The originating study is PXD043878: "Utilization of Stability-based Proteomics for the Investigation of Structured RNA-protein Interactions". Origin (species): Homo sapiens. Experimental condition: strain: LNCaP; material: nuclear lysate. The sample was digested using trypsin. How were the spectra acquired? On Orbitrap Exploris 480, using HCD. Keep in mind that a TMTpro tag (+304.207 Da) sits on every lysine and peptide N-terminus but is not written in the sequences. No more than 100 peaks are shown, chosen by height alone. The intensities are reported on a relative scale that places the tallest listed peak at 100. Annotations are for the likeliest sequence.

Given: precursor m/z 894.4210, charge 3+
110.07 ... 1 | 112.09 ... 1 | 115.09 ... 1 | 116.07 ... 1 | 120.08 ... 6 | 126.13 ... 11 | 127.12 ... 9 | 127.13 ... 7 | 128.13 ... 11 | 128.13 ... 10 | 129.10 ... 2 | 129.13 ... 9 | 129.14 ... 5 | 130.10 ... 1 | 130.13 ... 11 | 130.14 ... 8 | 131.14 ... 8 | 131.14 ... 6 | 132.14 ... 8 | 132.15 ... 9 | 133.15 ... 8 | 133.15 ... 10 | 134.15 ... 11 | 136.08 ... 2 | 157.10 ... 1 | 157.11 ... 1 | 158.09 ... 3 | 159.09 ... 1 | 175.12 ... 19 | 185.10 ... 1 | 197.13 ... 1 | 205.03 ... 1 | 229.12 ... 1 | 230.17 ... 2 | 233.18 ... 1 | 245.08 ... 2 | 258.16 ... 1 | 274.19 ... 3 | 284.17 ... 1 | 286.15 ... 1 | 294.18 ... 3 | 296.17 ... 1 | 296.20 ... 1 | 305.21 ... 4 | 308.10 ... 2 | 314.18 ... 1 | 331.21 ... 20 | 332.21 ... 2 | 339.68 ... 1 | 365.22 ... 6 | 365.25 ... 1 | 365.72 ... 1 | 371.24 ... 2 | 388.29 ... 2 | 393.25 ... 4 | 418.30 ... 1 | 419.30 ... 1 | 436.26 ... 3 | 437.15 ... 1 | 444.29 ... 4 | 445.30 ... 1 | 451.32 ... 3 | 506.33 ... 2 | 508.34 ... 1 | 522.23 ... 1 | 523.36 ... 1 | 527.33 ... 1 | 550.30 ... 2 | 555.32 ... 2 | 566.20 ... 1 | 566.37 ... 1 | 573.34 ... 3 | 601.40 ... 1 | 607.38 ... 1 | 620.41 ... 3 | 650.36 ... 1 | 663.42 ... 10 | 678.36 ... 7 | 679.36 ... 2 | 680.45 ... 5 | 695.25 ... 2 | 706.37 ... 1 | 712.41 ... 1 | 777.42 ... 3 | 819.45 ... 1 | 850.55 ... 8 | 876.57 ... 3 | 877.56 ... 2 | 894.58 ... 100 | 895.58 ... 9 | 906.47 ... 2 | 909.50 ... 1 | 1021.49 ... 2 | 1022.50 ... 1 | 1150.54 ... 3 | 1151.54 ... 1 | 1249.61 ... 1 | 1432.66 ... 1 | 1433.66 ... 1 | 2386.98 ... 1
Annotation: 175.12 y1 | 274.19 y2 | 331.21 y3 | 444.29 y4 | 573.34 y5 | 365.22 y6++ | 1432.66 y11 | 436.26 b1 | 550.30 b2 | 678.36 b3 | 777.42 b4 | 906.47 b5 | 1021.49 b6 | 1150.54 b7 | 1249.61 b8 | 157.11 y1-H2O | 158.09 y1-NH3 | 314.18 y3-NH3 | 555.32 y5-H2O | 712.41 y6-NH3 | 650.36 a3 | 129.10 int. GV-CO | 157.10 int. GV | 229.12 int. VE | 245.08 int. ED | 258.16 int. RE-CO | 286.15 int. RE | 308.10 int. C[Trioxidation]R | 437.15 int. C[Trioxidation]RE | 112.09 Imm-R-NH3 | 120.08 Imm-F | 305.21 tag ion | 126.13 reporter ion | 127.12 reporter ion | 127.13 reporter ion | 128.13 reporter ion | 128.13 reporter ion | 129.13 reporter ion | 129.14 reporter ion | 130.13 reporter ion | 130.14 reporter ion | 131.14 reporter ion | 131.14 reporter ion | 132.14 reporter ion | 132.15 reporter ion | 133.15 reporter ion | 133.15 reporter ion | 134.15 reporter ion | 332.21 y3 M+1 | 365.72 y6++ M+1 | 445.30 y4 M+1 | 679.36 b3 M+1 | 1022.50 b6 M+1 | 1151.54 b7 M+1 | 1433.66 y11 M+1
Sequences that fit: {"MNQVEDEVFEEFC[Trioxidation]REIGVR": "90%"}
Elemental formula: C107[13C]7H178N28[15N]2O40S2
Intensity explained: 58%
Bonds covered: 14 of 18
Observed mass: 2680.241 Da
Order not fixed by the main ion series: F9-C13